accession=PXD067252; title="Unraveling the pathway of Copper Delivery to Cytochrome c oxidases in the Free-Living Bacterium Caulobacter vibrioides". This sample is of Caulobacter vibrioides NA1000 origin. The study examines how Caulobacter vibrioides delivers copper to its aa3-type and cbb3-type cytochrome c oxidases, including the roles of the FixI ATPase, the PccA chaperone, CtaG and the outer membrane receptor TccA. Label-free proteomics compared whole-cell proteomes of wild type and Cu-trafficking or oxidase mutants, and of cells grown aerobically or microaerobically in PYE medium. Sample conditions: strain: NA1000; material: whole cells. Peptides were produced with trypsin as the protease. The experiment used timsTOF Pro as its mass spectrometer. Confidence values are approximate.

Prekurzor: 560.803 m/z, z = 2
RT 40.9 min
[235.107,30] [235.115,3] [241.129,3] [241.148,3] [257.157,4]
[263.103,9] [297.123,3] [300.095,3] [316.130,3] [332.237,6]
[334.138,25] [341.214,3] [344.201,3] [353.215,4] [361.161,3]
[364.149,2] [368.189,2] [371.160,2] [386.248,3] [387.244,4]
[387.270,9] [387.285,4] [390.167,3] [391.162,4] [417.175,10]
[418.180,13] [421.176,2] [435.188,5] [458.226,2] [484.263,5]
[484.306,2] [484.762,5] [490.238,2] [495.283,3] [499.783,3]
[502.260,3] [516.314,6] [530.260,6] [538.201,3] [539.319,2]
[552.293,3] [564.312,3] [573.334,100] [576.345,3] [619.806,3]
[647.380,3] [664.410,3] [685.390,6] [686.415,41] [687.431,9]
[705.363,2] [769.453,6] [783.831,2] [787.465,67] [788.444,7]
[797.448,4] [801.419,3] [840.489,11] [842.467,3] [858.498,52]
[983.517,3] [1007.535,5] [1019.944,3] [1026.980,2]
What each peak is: 387.270 [y_3 +LVR], 516.314 [y_4 +E], 573.334 [y_5 +G], 686.415 [y_6 +L], 787.465 [y_7 +T], 858.498 [y_8 +A], 263.103 [b_2 +DF], 334.138 [b_3 +A], 435.188 [b_4 +T], 257.157 [y_2-17], 769.453 [y_7-18], 840.489 [y_8-18], 316.130 [b_3-18], 417.175 [b_4-18], 530.260 [b_5-18], 235.107 [a_2], 552.293 [precursor-17^2+]
Peptide: DFATLGELVR
Confidence: 99%
Modified residues: none
Formula: C50H81N13O16
Bond coverage: 6 of 9
Protein match: Beta-lactamase family protein (CCNA_00912, A0A0H3C844)